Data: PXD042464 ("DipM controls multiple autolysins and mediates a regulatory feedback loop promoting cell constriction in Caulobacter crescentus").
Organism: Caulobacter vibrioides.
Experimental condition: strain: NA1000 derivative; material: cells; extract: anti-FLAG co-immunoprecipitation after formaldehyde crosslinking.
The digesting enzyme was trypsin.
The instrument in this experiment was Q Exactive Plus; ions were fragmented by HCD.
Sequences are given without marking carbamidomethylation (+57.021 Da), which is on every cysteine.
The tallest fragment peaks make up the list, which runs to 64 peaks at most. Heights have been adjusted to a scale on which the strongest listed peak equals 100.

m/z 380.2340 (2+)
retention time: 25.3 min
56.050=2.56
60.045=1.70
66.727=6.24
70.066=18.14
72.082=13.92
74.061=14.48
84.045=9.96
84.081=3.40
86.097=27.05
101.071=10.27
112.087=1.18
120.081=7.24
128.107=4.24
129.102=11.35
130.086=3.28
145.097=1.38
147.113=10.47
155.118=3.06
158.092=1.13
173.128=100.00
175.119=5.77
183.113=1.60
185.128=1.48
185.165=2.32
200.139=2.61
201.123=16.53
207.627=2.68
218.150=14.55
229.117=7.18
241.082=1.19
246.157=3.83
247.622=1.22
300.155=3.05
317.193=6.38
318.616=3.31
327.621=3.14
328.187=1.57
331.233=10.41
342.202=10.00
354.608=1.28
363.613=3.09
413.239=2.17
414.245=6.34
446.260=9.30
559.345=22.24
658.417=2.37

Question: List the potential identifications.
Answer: TVIDLAK (0.99)

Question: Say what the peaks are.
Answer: 173.128 = a2, 86.097 = immonium L/I, 559.345 = y5, 201.123 = b2, 218.150 = y2, 74.061 = a1, 72.082 = immonium V, 129.102 = y1-H2O, 147.113 = y1, 331.233 = y3, 342.202 = int. IDL, 446.260 = y4, 229.117 = int. ID, 84.081 = immonium K-NH3, 130.086 = y1-NH3, 300.155 = int. DLA, 200.139 = y2-H2O, 658.417 = y6, 413.239 = int. IDLA, 183.113 = b2-H2O, 328.187 = int. VID, 185.128 = int. LA

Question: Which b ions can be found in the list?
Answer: b2.

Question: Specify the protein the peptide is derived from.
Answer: Branched-chain-amino-acid aminotransferase (ilvE, A0A0H3CB77), residues 223 to 229.

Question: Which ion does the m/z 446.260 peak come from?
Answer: The ion y4 accounts for m/z 446.260: the last 4 residues (DLAK), charge 1+.